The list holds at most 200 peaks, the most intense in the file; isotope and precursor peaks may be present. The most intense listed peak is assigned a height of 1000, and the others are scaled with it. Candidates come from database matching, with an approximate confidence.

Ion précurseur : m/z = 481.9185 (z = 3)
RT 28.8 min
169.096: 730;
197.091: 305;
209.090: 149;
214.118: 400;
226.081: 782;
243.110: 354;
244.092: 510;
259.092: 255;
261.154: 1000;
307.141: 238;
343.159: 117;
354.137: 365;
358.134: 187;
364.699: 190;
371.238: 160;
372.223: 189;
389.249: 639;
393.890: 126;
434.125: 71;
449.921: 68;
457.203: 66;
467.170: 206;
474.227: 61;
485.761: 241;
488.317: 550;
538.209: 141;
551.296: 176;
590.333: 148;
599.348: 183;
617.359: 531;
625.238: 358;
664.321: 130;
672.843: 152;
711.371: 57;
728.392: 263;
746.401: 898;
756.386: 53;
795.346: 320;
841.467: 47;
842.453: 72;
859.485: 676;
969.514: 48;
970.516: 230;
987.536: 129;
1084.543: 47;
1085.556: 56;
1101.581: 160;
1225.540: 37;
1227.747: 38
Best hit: VNENQLEEVKNK (almost certain)
PTMs: none
Chemical formula: C60H102N18O23
Calculated monoisotopic mass: 1442.7365 Da
Precursor error: -2.0 ppm
Backbone bonds with an ion: 10 of 11
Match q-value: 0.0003
Neutral mass: 1442.734 Da
Order taken from the database: N11-K12
Explained peaks: 261.154 y2+, 389.249 y3+, 488.317 y4+, 617.359 y5+, 746.401 y6+, 859.485 y7+, 987.536 y8+, 1101.581 y9+, 551.296 y9++, 672.843 y11++, 214.118 b2+, 343.159 b3+, 457.203 b4+, 371.238 y3-H2O+, 372.223 y3-NH3+, 599.348 y5-H2O+, 728.392 y6-H2O+, 364.699 y6-H2O++, 841.467 y7-H2O+, 842.453 y7-NH3+, 970.516 y8-NH3+, 485.761 y8-NH3++, 664.321 y11-NH3++, 197.091 b2-NH3+, 226.081 int. NE-H2O, 243.110 int. NQ, 244.092 int. NE, 259.092 int. EE, 358.134 int. NEN

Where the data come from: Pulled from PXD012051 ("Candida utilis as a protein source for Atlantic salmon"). The sample was taken from Salmo salar. Sample conditions: material: blood plasma. Enzyme used for proteolysis: trypsin. Source instrument: Q Exactive.